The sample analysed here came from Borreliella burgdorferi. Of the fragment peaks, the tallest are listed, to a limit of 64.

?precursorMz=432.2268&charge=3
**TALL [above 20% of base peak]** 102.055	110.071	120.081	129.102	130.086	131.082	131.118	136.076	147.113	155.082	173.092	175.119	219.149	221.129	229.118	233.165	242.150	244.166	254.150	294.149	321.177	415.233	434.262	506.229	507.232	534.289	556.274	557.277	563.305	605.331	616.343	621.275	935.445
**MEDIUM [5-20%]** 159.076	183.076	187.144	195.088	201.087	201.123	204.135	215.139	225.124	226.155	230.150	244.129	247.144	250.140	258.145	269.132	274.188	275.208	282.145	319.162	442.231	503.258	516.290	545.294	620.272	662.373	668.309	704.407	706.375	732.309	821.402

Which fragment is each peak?
  147.113 y1 +K
  275.208 y2 +K
  534.289 y5 +GSN[+0.9840]
  605.331 y6 +A
  706.375 y7 +T
  821.402 y8 +D
  935.445 y9 +N
  247.144 b2 +VF
  129.102 y1-H2O
  130.086 y1-NH3
  219.149 a2
  120.081 immonium F

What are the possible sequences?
{"VFLNDTAGSN[+0.9840]KK": "99%"}

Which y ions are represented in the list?
y1, y2, y5, y6, y7, y8 and y9.

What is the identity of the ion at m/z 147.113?
For m/z 147.113, the assignment is y1: the last residue (K), charge 1+.